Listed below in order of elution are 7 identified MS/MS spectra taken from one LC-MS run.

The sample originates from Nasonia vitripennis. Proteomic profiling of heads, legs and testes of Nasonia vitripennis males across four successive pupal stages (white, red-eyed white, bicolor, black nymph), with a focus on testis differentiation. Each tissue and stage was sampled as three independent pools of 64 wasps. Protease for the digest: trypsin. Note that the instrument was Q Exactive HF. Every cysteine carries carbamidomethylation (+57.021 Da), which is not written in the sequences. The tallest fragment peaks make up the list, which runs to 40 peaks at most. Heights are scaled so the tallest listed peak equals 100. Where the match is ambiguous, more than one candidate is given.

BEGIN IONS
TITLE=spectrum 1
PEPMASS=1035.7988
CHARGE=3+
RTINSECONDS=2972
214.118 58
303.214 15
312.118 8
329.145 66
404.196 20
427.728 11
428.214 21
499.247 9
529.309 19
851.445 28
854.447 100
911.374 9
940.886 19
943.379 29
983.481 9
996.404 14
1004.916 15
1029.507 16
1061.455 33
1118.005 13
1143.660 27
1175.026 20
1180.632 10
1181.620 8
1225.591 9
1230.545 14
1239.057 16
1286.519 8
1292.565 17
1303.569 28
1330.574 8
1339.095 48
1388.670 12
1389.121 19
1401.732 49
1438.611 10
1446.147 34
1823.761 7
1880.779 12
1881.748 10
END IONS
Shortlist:
  NVDVAEQNIIQGQQCDYCDPNNPEKR via the M+1 peak [0.99]
Order not fixed by the main ion series: N1-V2, Q13-D16, Y17-D19, P20-N22, P23-E24, K25-R26
Assigned peaks:
303.214  y_2 +KR
529.309  y_4 +PE
854.447  y_7 +PNN
427.728  y_7^2
1292.565  y_10 +YCD
1823.761  y_14
1880.779  y_15 +G
940.886  y_15^2
1004.916  y_16^2 +Q
1061.455  y_17^2 +I
1118.005  y_18^2 +I
1175.026  y_19^2 +N
1239.057  y_20^2 +Q
1303.569  y_21^2 +E
1339.095  y_22^2 +A
1446.147  y_24^2 +DV
214.118  b_2 +NV
329.145  b_3 +D
428.214  b_4 +V
499.247  b_5 +A
983.481  b_9
996.404  y_16-NH3^2
1230.545  y_20-NH3^2
1330.574  y_22-NH3^2
312.118  b_3-NH3

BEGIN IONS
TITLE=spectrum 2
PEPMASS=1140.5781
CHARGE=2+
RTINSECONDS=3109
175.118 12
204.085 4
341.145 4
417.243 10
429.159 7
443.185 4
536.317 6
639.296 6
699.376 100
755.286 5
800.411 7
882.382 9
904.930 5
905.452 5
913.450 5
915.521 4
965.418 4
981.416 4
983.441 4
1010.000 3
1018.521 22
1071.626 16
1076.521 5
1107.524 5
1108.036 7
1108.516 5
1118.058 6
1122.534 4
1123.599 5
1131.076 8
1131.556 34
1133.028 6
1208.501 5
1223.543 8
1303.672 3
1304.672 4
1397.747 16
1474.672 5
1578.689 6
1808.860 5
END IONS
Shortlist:
  NEPIPESDPNDRTPTAGLLSR via the M+1 peak [0.90]
Order not fixed by the main ion series: N1-E2, P5-E6, S7-D8, P9-D11, T13-S20
Assigned peaks:
175.118  y_1 +R
915.521  y_9
1071.626  y_10 +R
536.317  y_10^2
1397.747  y_13 +PND
699.376  y_13^2
800.411  y_15^2 +SD
913.450  y_17^2 +PE
1018.521  y_19^2 +PI
341.145  b_3 +NEP
882.382  b_8
1208.501  b_11 +PND
1808.860  y_17-NH3
904.930  y_17-NH3^2
1010.000  y_19-NH3^2
1131.556  precursor-NH3^2
429.159  internal PESD
639.296  internal PIPESD

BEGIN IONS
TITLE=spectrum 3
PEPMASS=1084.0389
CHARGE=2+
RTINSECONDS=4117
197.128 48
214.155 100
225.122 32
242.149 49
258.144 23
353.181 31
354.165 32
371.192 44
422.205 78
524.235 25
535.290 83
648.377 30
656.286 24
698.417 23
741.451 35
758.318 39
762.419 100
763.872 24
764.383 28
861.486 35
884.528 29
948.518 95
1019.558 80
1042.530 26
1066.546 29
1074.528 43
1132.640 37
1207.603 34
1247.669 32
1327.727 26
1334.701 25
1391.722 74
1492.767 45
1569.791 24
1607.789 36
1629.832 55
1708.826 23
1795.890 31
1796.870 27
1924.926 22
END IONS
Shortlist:
  QIESTDTGSDLASVNILM[Oxidation]QK via the M+1 peak [0.99]
Order not fixed by the main ion series: Q1-I2, M18-K20
Assigned peaks:
422.205  y_3 +M[Oxidation]QK
535.290  y_4 +L
648.377  y_5 +I
762.419  y_6 +N
861.486  y_7 +V
948.518  y_8 +S
1019.558  y_9 +A
1132.640  y_10 +L
1247.669  y_11 +D
1334.701  y_12 +S
1391.722  y_13 +G
1492.767  y_14 +T
1607.789  y_15 +D
1708.826  y_16 +T
1795.890  y_17 +S
1924.926  y_18 +E
242.149  b_2 +QI
371.192  b_3 +E
258.144  y_2-NH3
698.417  y_6-CH4SO
1327.727  y_13-CH4SO
225.122  b_2-NH3
353.181  b_3-H2O
354.165  b_3-NH3
656.286  b_6-H2O
758.318  b_7-NH3
214.155  a_2
1074.528  precursor-H2O^2

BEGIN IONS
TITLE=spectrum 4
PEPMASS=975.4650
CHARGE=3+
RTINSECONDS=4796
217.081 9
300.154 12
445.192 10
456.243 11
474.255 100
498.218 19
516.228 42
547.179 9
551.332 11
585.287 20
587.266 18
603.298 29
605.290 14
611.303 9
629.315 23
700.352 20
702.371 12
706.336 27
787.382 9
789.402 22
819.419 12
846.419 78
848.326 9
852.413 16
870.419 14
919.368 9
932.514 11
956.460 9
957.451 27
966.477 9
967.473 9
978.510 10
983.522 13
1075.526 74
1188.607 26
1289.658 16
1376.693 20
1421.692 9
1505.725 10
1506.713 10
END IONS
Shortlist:
  AIDSEIASTICEQESTLTQGSVEPTEK via the M+1 peak [0.98]
Order not fixed by the main ion series: A1-D3, S4-E5, T9-Q13, T18-Q19, P24-K27
Assigned peaks:
474.255  y_4
603.298  y_5 +E
702.371  y_6 +V
789.402  y_7 +S
846.419  y_8 +G
1075.526  y_10 +TQ
1188.607  y_11 +L
1289.658  y_12 +T
1376.693  y_13 +S
1505.725  y_14 +E
300.154  b_3 +AID
516.228  b_5 +SE
629.315  b_6 +I
700.352  b_7 +A
787.382  b_8 +S
456.243  y_4-H2O
585.287  y_5-H2O
956.460  y_9-H2O
957.451  y_9-NH3
498.218  b_5-H2O
611.303  b_6-H2O
870.419  b_9-H2O
217.081  internal SE
445.192  internal IDSE
547.179  internal CEQE

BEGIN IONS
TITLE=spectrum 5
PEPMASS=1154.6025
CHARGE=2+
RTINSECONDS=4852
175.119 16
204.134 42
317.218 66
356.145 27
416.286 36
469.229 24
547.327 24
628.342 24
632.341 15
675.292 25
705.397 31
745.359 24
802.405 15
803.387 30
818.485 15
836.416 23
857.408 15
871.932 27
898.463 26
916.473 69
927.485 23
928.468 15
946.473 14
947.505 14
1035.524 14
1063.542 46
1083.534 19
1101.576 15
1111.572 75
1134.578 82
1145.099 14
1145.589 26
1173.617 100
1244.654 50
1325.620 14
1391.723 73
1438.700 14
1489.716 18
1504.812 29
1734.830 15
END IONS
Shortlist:
  VSTSQGDKIFAPEEISAMVLGK via the M+1 peak [0.99]
Order not fixed by the main ion series: V1-D7, P12-E14, S16-A17, G21-K22
Assigned peaks:
204.134  y_2 +GK
317.218  y_3 +L
416.286  y_4 +V
547.327  y_5 +M
705.397  y_7 +SA
818.485  y_8 +I
1173.617  y_11 +PEE
1244.654  y_12 +A
1391.723  y_13 +F
1504.812  y_14 +I
675.292  b_7
803.387  b_8 +K
916.473  b_9 +I
1063.542  b_10 +F
1134.578  b_11 +A
1489.716  b_14 +PEE
745.359  b_14^2
898.463  b_9-H2O
836.416  b_16-H2O^2
871.932  b_17-H2O^2
1145.099  precursor-H2O^2
1145.589  precursor-NH3^2
356.145  internal PEE
469.229  internal PEEI

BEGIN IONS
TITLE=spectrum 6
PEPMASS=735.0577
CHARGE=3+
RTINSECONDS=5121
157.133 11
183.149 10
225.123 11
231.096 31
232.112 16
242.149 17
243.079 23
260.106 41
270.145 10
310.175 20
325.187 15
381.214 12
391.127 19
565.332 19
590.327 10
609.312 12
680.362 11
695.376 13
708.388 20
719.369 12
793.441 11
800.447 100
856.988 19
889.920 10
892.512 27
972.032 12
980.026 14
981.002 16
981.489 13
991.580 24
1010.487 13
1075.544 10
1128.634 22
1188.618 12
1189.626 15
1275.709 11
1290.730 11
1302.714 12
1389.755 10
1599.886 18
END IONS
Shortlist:
  VCTEIPINFHVVLDALAYK via the M+1 peak [0.99]
Order not fixed by the main ion series: V1-C2, T3-E4, P6-I7, A15-L16, Y18-K19
Assigned peaks:
310.175  y_2 +YK
381.214  y_3 +A
565.332  y_5 +AL
680.362  y_6 +D
793.441  y_7 +L
892.512  y_8 +V
991.580  y_9 +V
1128.634  y_10 +H
1275.709  y_11 +F
1389.755  y_12 +N
695.376  y_12^2
1599.886  y_14 +PI
800.447  y_14^2
856.988  y_15^2 +I
972.032  y_17^2 +TE
260.106  b_2 +VC
232.112  a_2
231.096  internal TE
325.187  internal PIN
391.127  internal CTE
609.312  internal PINFH

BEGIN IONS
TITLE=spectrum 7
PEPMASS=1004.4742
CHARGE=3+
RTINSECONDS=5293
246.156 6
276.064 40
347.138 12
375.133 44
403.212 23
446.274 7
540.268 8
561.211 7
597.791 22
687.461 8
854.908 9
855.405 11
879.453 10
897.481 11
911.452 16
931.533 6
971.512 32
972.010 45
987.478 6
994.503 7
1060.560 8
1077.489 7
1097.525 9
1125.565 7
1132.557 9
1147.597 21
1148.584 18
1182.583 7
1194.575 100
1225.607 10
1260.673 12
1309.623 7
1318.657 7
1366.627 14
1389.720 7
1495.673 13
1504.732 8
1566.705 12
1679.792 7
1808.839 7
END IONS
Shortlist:
  CDVWSVGITAIELAEGDPPMSELHPMR via the M+1 peak [0.99]
Order not fixed by the main ion series: C1-D2, S5-V6, G7-I11, G16-D17, P19-L23, P25-R27
Assigned peaks:
403.212  y_3 +PMR
540.268  y_4 +H
1097.525  y_9
1194.575  y_10 +P
597.791  y_10^2
1366.627  y_12 +GD
1495.673  y_13 +E
1566.705  y_14 +A
1679.792  y_15 +L
1808.839  y_16 +E
1132.557  y_21^2
1225.607  y_23^2 +SV
1318.657  y_24^2 +W
276.064  b_2 +CD
375.133  b_3 +V
561.211  b_4 +W
347.138  a_3